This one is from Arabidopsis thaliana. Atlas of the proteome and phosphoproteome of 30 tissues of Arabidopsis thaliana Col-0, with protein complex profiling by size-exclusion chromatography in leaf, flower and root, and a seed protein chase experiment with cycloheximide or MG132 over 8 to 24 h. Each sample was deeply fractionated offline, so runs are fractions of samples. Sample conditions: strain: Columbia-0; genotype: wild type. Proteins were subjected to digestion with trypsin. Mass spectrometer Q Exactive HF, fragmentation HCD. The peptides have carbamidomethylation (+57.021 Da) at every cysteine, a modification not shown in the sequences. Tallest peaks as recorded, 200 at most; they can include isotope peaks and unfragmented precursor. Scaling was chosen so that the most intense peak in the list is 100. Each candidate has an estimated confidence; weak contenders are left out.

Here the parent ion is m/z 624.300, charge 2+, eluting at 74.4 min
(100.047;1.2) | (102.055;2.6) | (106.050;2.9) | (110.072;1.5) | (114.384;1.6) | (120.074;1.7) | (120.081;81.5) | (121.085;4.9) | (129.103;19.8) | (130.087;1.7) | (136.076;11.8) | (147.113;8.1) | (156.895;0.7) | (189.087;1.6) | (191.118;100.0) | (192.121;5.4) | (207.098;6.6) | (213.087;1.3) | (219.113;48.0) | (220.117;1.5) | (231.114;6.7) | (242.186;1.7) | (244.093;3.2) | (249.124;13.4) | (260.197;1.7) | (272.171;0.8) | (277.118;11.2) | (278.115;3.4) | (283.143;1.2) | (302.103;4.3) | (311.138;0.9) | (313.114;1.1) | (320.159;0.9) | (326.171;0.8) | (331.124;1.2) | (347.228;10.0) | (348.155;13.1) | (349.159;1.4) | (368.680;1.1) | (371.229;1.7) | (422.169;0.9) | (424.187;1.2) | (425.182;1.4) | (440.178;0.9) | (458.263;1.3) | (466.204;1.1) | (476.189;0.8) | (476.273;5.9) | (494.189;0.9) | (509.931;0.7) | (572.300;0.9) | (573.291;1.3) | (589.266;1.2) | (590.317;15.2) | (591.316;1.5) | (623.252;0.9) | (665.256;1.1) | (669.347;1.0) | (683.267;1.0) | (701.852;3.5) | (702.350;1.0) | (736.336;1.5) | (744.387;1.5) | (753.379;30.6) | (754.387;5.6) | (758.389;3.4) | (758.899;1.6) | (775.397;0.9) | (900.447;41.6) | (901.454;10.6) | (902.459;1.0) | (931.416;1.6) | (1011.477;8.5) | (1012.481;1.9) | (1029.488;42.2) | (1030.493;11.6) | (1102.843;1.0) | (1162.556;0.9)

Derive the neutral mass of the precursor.
Subtract 1.00728 from the m/z and multiply the result by 2: 1246.585 Da.

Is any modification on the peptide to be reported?
Modifications to report: none.

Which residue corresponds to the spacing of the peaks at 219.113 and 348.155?
The separation is 129.042, consistent with glutamate (E) at residue mass 129.043.

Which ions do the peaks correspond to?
[(147.113, "y1+ +K"), (260.197, "y2+ +I"), (347.228, "y3+ +S"), (476.273, "y4+ +E"), (590.317, "y5+ +N"), (753.379, "y6+ +Y"), (900.447, "y7+ +F"), (1029.488, "y8+ +E"), (219.113, "b2+ +AF"), (348.155, "b3+ +E"), (129.103, "y1-H2O+"), (130.087, "y1-NH3+"), (242.186, "y2-H2O+"), (458.263, "y4-H2O+"), (572.300, "y5-H2O+"), (573.291, "y5-NH3+"), (368.680, "y6-NH3++"), (1011.477, "y8-H2O+"), (191.118, "a2+"), (320.159, "a3+"), (244.093, "int. NE"), (249.124, "int. FE-CO"), (277.118, "int. FE"), (278.115, "int. YN"), (283.143, "int. FY-CO"), (311.138, "int. FY"), (313.114, "int. NES-H2O"), (331.124, "int. NES"), (424.187, "int. FEF"), (425.182, "int. FYN"), (494.189, "int. YNES"), (102.055, "immonium E"), (120.081, "immonium F"), (136.076, "immonium Y"), (121.085, "immonium F iso1"), (192.121, "a2+ iso1"), (220.117, "b2+ iso1"), (349.159, "b3+ iso1"), (591.316, "y5+ iso1"), (754.387, "y6+ iso1"), (901.454, "y7+ iso1"), (902.459, "y7+ iso2"), (1012.481, "y8-H2O+ iso1"), (1030.493, "y8+ iso1")]

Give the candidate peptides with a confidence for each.
AFEFYNESIK 99%

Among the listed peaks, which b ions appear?
b2 and b3.

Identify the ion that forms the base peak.
Ion a2+ is the peak at m/z 191.118: the first 2 residues (AF), charge 1+, minus CO.

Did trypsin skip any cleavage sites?
It has none.

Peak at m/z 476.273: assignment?
Ion: y4+. m/z: 476.273. Corresponds to the last 4 residues (ESIK), charge 1+.